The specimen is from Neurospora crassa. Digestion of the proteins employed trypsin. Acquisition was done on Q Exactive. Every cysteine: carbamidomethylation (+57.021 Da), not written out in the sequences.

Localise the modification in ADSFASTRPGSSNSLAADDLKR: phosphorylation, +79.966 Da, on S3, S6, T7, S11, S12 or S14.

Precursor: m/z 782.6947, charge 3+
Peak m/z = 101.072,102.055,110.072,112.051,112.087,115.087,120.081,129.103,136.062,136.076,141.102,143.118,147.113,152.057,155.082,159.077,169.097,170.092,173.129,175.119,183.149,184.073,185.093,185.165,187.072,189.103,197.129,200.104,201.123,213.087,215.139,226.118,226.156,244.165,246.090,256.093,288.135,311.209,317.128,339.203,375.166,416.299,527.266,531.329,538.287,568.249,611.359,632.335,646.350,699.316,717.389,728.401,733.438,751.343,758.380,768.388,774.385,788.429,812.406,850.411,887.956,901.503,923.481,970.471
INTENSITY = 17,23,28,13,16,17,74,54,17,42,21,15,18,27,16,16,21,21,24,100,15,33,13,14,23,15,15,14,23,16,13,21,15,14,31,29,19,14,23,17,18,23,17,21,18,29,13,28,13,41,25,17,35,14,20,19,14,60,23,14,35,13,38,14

y17(2+) at 887.956 and y18(2+) at 923.481 can be explained by S3 but not by S6. S3 accounts for y17(2+) at 887.956 and y18(2+) at 923.481, which T7 cannot do. The assignment to S3 agrees with y17(2+) at 887.956 and y18(2+) at 923.481, while the assignment to S11 does not. Position of the modification: S3. Written out: ADS[Phospho]FASTRPGSSNSLAADDLKR.

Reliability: 98%
Labelled peaks: immonium R-NH3 (112.09) | immonium F (120.08) | a2 (159.08) | y1 (175.12) | b2 (187.07) | b3-H3PO4 (256.09) | y3 (416.30) | y4 (531.33) | y5 (646.35) | y6 (717.39) | y7 (788.43) | y17(2+) (887.96) | y8 (901.50) | y18(2+) (923.48)